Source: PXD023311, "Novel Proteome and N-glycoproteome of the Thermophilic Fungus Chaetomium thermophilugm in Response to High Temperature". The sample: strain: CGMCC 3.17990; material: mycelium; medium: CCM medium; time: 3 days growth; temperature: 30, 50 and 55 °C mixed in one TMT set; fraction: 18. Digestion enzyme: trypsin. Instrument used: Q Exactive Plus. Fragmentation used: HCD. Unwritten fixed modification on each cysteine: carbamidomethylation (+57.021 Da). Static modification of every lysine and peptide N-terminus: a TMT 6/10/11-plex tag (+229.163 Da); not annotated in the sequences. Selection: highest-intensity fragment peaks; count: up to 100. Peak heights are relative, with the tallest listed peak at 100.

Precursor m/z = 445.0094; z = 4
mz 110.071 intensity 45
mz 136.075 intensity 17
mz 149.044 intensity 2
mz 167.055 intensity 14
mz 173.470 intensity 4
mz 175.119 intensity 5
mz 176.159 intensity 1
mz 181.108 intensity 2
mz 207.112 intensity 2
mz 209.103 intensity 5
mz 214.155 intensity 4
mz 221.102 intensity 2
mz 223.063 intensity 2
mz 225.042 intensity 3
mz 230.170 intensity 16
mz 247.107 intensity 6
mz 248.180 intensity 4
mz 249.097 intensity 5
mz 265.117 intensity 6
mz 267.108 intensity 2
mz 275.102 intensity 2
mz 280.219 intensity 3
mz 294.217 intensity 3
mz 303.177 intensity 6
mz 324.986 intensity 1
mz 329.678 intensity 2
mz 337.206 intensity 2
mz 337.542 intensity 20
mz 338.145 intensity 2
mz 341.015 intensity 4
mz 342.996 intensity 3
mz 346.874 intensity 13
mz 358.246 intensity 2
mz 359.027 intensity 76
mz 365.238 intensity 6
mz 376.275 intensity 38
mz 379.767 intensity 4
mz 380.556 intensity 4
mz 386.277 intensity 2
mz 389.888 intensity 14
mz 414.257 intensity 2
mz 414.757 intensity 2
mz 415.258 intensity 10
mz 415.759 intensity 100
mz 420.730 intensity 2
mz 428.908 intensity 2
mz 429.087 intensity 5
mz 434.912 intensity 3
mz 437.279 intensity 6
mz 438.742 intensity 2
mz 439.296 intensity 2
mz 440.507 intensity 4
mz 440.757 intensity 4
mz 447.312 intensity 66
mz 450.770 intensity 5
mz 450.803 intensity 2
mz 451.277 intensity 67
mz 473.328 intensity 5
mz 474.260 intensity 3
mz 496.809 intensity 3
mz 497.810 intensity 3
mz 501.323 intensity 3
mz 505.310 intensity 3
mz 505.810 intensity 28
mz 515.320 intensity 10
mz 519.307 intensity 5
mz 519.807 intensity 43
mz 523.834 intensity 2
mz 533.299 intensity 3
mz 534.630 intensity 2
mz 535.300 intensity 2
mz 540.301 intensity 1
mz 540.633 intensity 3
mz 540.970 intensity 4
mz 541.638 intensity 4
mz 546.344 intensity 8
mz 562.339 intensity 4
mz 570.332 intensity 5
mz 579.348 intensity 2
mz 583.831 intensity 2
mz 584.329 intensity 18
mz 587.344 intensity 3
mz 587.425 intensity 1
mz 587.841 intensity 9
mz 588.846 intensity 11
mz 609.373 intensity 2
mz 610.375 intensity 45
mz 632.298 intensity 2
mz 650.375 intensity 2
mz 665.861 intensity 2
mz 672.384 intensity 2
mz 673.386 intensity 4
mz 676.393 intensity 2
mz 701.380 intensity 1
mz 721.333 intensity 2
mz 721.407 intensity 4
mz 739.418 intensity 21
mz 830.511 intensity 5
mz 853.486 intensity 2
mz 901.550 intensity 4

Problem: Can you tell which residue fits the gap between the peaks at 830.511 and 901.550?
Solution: The gap amounts to 71.039; the matching residue is alanine (A) at residue mass 71.037.

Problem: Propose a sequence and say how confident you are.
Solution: KQDAHEYAK (confidence 0.99)

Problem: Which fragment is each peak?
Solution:
m/z 376.275: y1 +K
m/z 447.312: y2 +A
m/z 610.375: y3 +Y
m/z 739.418: y4 +E
m/z 438.742: y5^2 +H
m/z 474.260: y6^2 +A
m/z 587.425: b1 +K
m/z 294.217: b1^2
m/z 358.246: b2^2 +Q
m/z 830.511: b3 +D
m/z 415.759: b3^2
m/z 901.550: b4 +A
m/z 451.277: b4^2
m/z 519.807: b5^2 +H
m/z 346.874: b5^3
m/z 584.329: b6^2 +E
m/z 389.888: b6^3
m/z 665.861: b7^2 +Y
m/z 701.380: b8^2 +A
m/z 721.407: y4-H2O
m/z 440.507: precursor-H2O^4
m/z 440.757: precursor-NH3^4
m/z 181.108: internal AH-CO
m/z 209.103: internal AH
m/z 249.097: internal HE-H2O
m/z 267.108: internal HE
m/z 338.145: internal AHE
m/z 110.071: imm(H)
m/z 136.075: imm(Y)
m/z 230.170: intact tag